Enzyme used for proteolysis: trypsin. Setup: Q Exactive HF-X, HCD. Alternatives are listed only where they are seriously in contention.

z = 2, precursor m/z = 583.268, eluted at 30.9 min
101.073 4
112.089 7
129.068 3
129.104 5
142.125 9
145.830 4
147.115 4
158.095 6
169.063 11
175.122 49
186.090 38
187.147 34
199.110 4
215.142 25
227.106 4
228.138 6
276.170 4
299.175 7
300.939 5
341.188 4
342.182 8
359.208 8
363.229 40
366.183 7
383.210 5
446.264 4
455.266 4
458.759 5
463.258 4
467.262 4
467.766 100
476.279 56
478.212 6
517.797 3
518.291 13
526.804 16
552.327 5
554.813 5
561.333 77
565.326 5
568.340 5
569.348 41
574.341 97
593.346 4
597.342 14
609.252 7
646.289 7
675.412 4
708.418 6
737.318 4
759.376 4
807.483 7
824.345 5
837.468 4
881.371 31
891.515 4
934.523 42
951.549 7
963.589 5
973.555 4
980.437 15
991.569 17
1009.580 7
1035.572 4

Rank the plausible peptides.
#1 GQVGSQMGMDR 99%

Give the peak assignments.
imm(Q) (101.073) | imm(R-NH3) (112.089) | a2 (158.095) | b2-NH3 (169.063) | y1 (175.122) | b2 (186.090) | b4 (342.182) | y4 (478.212) | y5 (609.252) | y6 (737.318) | y7 (824.345) | y8 (881.371) | y9 (980.437)

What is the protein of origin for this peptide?
Uridylate kinase (pyrH, A0AAW9JWX0, Carnobacterium maltaromaticum), residues 60 to 70.

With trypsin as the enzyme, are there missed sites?
Zero.